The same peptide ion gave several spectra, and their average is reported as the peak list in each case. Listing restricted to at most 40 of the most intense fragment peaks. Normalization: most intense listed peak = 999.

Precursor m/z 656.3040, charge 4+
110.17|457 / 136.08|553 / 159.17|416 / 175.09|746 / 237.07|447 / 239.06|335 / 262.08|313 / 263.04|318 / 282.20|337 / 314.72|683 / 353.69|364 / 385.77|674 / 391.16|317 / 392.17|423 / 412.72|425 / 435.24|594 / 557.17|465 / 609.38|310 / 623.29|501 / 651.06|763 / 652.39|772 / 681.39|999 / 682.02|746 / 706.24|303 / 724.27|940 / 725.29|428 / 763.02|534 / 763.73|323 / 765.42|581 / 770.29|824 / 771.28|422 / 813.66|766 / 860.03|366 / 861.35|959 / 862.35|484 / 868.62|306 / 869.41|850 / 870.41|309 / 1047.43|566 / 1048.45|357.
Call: SGHQM(+15.99)VNVQTYGSGLWHTWFDR (prob. 99%)
Chemical formula: C117H164N34O34S | Theoretical neutral mass: 2621.1870 Da | Intensity explained: 65% | Backbone bonds with an ion: 13 of 21 | Residues whose order the peaks leave open: S1-H3, Q4-M5, V6-N7, G12-S13, G14-L15, W19-D21
Ion assignments: 175.09 y1; 623.29 y4; 724.27 y5; 861.35 y6; 1047.43 y7; 609.38 y9²⁺; 681.39 y11²⁺; 763.02 y12²⁺; 813.66 y13²⁺; 282.20 b3; 557.17 b5; 770.29 b7; 385.77 b7²⁺; 869.41 b8; 435.24 b8²⁺; 392.17 b4-H2O; 110.17 Imm-H; 136.08 Imm-Y; 159.17 Imm-W; 725.29 y5 13C; 771.28 b7 13C; 862.35 y6 13C; 870.41 b8 13C; 1048.45 y7 13C

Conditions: Taxon: Zea mays. The data were collected using HCD fragmentation. Expect fragment mass errors of up to 0.5 m/z.